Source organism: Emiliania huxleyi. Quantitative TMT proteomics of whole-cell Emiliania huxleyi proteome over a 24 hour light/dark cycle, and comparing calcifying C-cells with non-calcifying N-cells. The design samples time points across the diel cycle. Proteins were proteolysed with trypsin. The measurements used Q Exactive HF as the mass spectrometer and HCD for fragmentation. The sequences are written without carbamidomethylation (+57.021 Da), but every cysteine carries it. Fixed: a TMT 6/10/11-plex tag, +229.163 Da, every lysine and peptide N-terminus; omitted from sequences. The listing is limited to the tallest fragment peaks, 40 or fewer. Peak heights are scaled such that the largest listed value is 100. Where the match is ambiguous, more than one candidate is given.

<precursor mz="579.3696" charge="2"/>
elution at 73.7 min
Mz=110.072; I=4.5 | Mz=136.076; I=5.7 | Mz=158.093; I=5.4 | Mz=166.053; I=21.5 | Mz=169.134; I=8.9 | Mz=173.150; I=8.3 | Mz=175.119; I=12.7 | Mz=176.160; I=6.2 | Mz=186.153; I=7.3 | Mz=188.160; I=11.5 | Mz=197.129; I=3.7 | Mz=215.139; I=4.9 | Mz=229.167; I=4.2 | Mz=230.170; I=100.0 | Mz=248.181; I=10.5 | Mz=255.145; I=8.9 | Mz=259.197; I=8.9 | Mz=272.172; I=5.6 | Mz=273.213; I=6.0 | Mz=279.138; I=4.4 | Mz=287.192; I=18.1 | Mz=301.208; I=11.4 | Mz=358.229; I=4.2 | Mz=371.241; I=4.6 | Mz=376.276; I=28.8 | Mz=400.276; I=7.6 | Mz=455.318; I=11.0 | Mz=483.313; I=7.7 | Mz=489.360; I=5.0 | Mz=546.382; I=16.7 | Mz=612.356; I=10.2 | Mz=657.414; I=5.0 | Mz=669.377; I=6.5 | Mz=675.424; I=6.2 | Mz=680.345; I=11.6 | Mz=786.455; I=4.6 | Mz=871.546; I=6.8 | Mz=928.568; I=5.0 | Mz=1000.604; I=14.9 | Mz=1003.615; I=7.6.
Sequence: GPVEGLK
P(correct): 99%
Monoisotopic mass: 1156.7222 Da | Explained intensity: 52% | Bonds covered: 5 of 6 | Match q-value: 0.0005 | Measured neutral mass: 1156.725 Da
Assignments:
  376.276 y1
  489.360 y2
  546.382 y3
  675.424 y4
  871.546 y6
  287.192 b1
  483.313 b3
  612.356 b4
  669.377 b5
  657.414 y4-H2O
  259.197 a1
  455.318 a3
  230.170 whole tag